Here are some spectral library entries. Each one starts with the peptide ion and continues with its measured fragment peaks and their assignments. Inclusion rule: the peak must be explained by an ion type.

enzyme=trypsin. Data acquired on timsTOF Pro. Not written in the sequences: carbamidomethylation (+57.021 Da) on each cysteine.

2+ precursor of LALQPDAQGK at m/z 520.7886
314.182 41 y3-H2O
315.162 51 y3-NH3
332.190 144 y3
403.227 72 y4
518.257 38 y5
597.293 79 y6-H2O
598.285 55 y6-NH3
615.308 999 y6
726.339 180 y7-NH3
743.366 64 y7
856.450 37 y8
Estimated confidence: 0.99

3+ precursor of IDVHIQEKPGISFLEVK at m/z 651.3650
352.161 48 int. DVH
396.261 53 int. KPGI
437.251 154 a4
465.243 227 b4
488.307 71 y4
578.327 275 b5
613.668 82 y16+++
687.888 109 y12++
722.406 223 y6
723.883 79 b13-H2O++
853.477 50 y15-H2O++
920.001 115 y16++
963.523 107 b8
971.548 83 y9-H2O
989.564 999 y9
1117.648 65 y10
1487.844 176 y13
1624.901 160 y14
1952.083 530 prec
Estimated confidence: 0.99

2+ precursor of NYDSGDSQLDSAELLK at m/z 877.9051
250.117 289 a2
261.088 47 b2-NH3
278.112 218 b2
373.281 43 y3
376.108 73 b3-NH3
393.139 273 b3
480.170 148 b4
499.778 54 y9-H2O++
502.320 75 y4
519.184 116 b5-H2O
629.318 38 y12-H2O++
634.200 184 b6-H2O
652.220 200 b6
660.391 241 y6
739.251 167 b7
775.417 594 y7
820.889 76 y15++
888.503 498 y8
980.388 114 b9
1016.555 83 y9
1103.590 267 y10
1218.614 171 y11
1275.644 222 y12
1362.681 214 y13
1382.524 58 b13
1459.682 112 y14-H2O
1477.702 343 y14
1622.750 169 y15-H2O
1754.795 999 prec
Estimated confidence: 0.99